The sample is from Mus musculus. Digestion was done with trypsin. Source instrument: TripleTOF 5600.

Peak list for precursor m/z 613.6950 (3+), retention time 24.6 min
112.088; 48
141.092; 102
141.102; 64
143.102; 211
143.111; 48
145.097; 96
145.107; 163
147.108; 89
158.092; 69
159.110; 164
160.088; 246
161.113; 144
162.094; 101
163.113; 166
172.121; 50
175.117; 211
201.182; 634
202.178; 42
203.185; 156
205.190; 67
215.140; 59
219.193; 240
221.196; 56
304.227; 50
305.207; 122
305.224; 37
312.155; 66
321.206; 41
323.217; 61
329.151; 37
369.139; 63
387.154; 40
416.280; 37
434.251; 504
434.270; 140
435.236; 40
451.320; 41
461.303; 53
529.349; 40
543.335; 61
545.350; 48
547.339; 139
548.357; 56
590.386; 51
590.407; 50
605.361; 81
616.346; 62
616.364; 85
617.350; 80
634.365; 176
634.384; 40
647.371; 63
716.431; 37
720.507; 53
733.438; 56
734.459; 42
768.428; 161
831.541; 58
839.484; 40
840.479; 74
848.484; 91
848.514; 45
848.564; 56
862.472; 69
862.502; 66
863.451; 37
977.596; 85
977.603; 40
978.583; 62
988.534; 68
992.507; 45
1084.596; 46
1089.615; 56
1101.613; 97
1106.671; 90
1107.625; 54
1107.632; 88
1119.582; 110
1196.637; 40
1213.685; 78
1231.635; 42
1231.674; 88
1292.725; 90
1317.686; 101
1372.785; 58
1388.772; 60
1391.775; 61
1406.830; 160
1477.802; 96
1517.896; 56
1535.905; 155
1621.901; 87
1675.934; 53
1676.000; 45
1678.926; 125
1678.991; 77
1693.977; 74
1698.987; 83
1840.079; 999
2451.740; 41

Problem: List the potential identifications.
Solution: [+304.2054]-ELSVEEQIK[+304.2054]R
Certainty: 99%
Alternative assignments: none found

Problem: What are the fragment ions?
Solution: 112.09 immonium R-NH3 | 158.09 y1-NH3+ | 175.12 y1+ | 416.28 y4-NH3++ | 434.25 b1+ | 547.34 b2+ | 590.39 y2-NH3+ | 616.36 b3-H2O+ | 634.37 b3+ | 720.51 y3+ | 733.44 b4+ | 831.54 y4-NH3+ | 848.56 y4+ | 862.47 b5+ | 977.60 y5+ | 1089.62 y6-NH3+ | 1119.58 b7+ | 1292.73 y8+

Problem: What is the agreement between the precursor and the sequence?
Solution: The calculated m/z equals 613.6980; accordingly, the error equals -5.0 ppm.

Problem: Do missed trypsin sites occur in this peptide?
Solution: 1, located after K9.

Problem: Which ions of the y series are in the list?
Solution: y1, y3, y4, y5 and y8.

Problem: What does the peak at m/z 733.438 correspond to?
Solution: You are looking at b4+ at m/z 733.438, which corresponds to the first 4 residues (ELSV), charge 1+.